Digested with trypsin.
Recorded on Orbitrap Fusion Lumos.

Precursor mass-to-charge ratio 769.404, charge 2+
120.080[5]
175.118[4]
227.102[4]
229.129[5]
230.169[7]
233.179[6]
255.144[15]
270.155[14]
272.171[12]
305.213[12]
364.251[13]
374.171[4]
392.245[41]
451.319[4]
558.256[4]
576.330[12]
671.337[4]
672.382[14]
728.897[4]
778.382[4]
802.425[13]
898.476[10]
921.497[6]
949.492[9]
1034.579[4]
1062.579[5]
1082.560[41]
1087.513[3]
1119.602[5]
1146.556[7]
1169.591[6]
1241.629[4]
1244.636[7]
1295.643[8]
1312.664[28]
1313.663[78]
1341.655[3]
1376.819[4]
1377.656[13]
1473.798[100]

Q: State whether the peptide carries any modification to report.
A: Yes (a TMTpro tag on the N-terminus and oxidation on M9).

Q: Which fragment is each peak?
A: 120.08 is imm F | 175.12 is y1 | 255.14 is y2-NH3 | 272.17 is y2 | 305.21 is tag ion | 364.25 is a1 | 374.17 is PEF internal | 392.25 is b1 | 558.26 is PSPEF internal | 576.33 is b3 | 671.34 is PSPEFI internal | 672.38 is y6-CH4SO | 802.43 is b5 | 898.48 is y8-CH4SO | 921.50 is a6 | 949.49 is b6 | 1034.58 is a7 | 1062.58 is b7 | 1082.56 is y10-CH4SO | 1119.60 is b8 | 1146.56 is y10

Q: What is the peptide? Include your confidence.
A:
1. (+304.21)-SPSPEFIGM(+15.99)PR (0.99)

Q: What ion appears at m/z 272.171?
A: m/z 272.171 is assigned as y2, that is, the last 2 residues (PR), charge 1+.

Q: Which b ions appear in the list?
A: b1, b3, b5, b6, b7 and b8.

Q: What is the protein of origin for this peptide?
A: Glutamate carboxypeptidase 2 (Folh1, O35409), residues 503 to 513.

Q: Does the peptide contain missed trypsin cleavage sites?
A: There are none.